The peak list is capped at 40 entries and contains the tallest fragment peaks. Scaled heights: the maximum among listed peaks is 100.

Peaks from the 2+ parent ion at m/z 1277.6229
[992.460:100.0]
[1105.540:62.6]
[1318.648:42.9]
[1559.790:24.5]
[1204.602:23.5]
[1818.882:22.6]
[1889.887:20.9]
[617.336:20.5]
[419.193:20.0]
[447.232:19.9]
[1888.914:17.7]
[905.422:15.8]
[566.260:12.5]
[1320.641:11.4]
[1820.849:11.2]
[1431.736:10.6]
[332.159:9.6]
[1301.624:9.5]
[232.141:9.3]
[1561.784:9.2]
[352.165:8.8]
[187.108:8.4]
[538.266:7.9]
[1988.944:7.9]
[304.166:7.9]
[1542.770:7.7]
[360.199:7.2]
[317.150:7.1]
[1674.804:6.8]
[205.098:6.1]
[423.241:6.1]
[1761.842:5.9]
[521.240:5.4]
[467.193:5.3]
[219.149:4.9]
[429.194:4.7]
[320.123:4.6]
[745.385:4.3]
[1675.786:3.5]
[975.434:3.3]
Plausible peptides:
#1 DVFGFVAGSDQLNVISC[Carbamidomethyl]QGLSQGR	very high, 99%
Monoisotopic mass: 2553.2282 Da | Error: +1.2 ppm | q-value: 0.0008 | Observed mass: 2553.231 Da | Stretches of unproven order: D1-G4, G19-L20, G23-R24
Peak identities: {"232.14": "y2 +GR", "360.20": "y3 +Q", "447.23": "y4 +S", "617.34": "y6 +GL", "745.39": "y7 +Q", "905.42": "y8 +C[Carbamidomethyl]", "992.46": "y9 +S", "1105.54": "y10 +I", "1204.60": "y11 +V", "1318.65": "y12 +N", "1431.74": "y13 +L", "1559.79": "y14 +Q", "1674.80": "y15 +D", "1761.84": "y16 +S", "1818.88": "y17 +G", "1889.89": "y18 +A", "1988.94": "y19 +V", "419.19": "b4", "566.26": "b5 +F", "975.43": "y9-NH3", "1301.62": "y12-NH3", "1542.77": "y14-NH3", "187.11": "a2", "538.27": "a5", "205.10": "FG internal", "304.17": "VFG internal", "352.17": "FGF internal"}

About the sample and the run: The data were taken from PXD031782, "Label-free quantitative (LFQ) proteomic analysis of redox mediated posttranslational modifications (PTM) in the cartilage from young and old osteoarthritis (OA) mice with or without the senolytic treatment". Sample: Mus musculus. Conditions of this sample: strain: C57BL/6; material: knee joint cartilage; health: osteoarthritis (anterior cruciate ligament transection). Enzymatic digestion was performed using trypsin. MS instrument: Q Exactive HF.